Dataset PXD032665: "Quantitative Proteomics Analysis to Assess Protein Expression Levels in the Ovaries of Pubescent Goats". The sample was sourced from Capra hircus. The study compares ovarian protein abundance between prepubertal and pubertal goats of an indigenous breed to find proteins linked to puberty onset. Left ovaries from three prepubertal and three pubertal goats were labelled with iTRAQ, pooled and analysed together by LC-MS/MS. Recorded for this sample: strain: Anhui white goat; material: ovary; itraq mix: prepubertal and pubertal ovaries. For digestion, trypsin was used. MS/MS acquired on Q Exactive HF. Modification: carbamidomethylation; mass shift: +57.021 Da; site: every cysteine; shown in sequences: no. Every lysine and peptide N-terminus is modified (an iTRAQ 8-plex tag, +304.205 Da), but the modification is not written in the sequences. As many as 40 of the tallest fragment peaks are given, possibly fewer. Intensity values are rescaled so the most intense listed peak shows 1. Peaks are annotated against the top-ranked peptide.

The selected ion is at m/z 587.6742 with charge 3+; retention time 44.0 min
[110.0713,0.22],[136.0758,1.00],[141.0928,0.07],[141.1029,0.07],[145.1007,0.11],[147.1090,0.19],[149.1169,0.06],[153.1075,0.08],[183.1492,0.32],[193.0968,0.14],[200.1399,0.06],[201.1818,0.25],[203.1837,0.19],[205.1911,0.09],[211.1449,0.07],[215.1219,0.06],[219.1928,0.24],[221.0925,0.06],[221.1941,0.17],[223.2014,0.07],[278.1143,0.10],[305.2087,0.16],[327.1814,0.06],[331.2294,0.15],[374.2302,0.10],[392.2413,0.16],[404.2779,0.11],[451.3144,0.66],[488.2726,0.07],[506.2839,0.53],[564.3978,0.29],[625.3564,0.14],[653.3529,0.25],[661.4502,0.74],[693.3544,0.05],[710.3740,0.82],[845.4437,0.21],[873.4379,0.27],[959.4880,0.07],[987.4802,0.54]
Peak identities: y1 (451.3144), y2 (564.3978), y3 (661.4502), y3++ (331.2294), b1 (392.2413), b2 (506.2839), b3 (653.3529), b4 (710.3740), b5 (873.4379), b6 (987.4802), b2-H2O (488.2726), a3 (625.3564), a5 (845.4437), a6 (959.4880), IP-CO internal (183.1492), GY-CO internal (193.0968), IP internal (211.1449), GY internal (221.0925), YN internal (278.1143), imm. Y (136.0758), intact tag (305.2087)
Likeliest peptide: SNFGYNIPLK
Certainty: almost certain, 99%
Molecular formula: C68[13C]14H129N19[15N]2O21
Calculated monoisotopic mass: 1760.0082 Da
Explained intensity: 75%
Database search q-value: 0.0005
Source protein: Proteasome subunit alpha type (PSMA3, A0A452EWR7)
Protein positions: 101-110
Organism: Capra hircus
Precursor neutral mass: 1760.001 Da
Order not shown by the fragments: none